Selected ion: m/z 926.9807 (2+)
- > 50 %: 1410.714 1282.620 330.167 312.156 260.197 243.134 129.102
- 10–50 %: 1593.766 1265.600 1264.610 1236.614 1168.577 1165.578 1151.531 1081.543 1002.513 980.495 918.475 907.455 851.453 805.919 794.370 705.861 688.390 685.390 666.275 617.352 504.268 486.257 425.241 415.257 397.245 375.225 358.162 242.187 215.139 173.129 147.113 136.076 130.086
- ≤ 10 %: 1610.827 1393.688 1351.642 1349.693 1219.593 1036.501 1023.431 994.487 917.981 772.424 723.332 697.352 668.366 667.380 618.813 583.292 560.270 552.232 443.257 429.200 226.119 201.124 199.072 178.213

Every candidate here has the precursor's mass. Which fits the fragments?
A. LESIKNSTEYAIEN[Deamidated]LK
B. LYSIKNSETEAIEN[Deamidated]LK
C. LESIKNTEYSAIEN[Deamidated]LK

The answer is A. Matching the b and y ions to the spectrum gives 26 for A, 14 for B and 22 for C.

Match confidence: near certain
Ion assignments: {"y1-18": 129.102, "y1-17": 130.086, "immonium Y": 136.076, "y1": 147.113, "internal SI-28": 173.129, "internal SI": 201.124, "a2": 215.139, "y2-18": 242.187, "b2": 243.134, "y2": 260.197, "b3-18": 312.156, "b3": 330.167, "internal IEN[Deamidated]": 358.162, "y3": 375.225, "b4-18": 425.241, "internal AIEN[Deamidated]": 429.200, "internal SIKN": 443.257, "y4-18": 486.257, "y4": 504.268, "b10(2+)": 583.292, "y5": 617.352, "b11(2+)": 618.813, "b6-18": 667.380, "b6-17": 668.366, "b6": 685.390, "y6": 688.390, "y12-17(2+)": 697.352, "y12(2+)": 705.861, "b7": 772.424, "y14(2+)": 805.919, "y7": 851.453, "precursor-18(2+)": 917.981, "precursor-17(2+)": 918.475, "y8": 980.495, "b9": 1002.513, "y9": 1081.543, "b10": 1165.578, "y10": 1168.577, "b11-17": 1219.593, "b11": 1236.614, "y11-18": 1264.610, "y11-17": 1265.600, "y11": 1282.620, "b12": 1349.693, "y12-17": 1393.688, "y12": 1410.714, "b14": 1593.766, "y14": 1610.827}